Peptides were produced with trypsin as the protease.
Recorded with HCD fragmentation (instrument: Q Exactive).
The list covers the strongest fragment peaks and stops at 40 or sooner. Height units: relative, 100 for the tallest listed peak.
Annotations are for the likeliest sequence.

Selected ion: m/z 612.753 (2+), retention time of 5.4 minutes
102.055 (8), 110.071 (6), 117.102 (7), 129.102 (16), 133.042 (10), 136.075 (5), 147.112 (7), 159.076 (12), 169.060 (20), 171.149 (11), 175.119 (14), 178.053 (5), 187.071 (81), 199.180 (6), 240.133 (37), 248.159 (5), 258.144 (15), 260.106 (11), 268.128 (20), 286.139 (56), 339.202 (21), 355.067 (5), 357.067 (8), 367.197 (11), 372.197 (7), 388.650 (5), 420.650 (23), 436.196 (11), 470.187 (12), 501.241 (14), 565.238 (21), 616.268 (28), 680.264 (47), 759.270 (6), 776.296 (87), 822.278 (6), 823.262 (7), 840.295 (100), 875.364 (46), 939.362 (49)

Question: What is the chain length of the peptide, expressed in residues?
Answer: Peptide length = 10 residues.

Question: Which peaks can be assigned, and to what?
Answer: 175.119 y1 +R, 436.196 y3 +NM[+15.9949], 565.238 y4 +E, 680.264 y5 +D, 840.295 y6 +C[+57.0215], 420.650 y6++, 939.362 y7 +V, 470.187 y7++, 187.071 b2 +EG, 286.139 b3 +V, 372.197 y3-CH4SO, 501.241 y4-CH4SO, 616.268 y5-CH4SO, 776.296 y6-CH4SO, 822.278 y6-H2O, 823.262 y6-NH3, 388.650 y6-CH4SO++, 875.364 y7-CH4SO, 169.060 b2-H2O, 268.128 b3-H2O, 367.197 b4-H2O, 102.055 a1, 159.076 a2, 258.144 a3, 260.106 int. VC[+57.0215], 133.042 Imm-C(cam)

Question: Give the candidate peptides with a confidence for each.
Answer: EGVVC[+57.0215]DENM[+15.9949]R [secure, 99%]

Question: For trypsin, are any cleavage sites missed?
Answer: None were missed.

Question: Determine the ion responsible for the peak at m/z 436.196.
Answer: For m/z 436.196, the assignment is y3: the last 3 residues (NMR), charge 1+.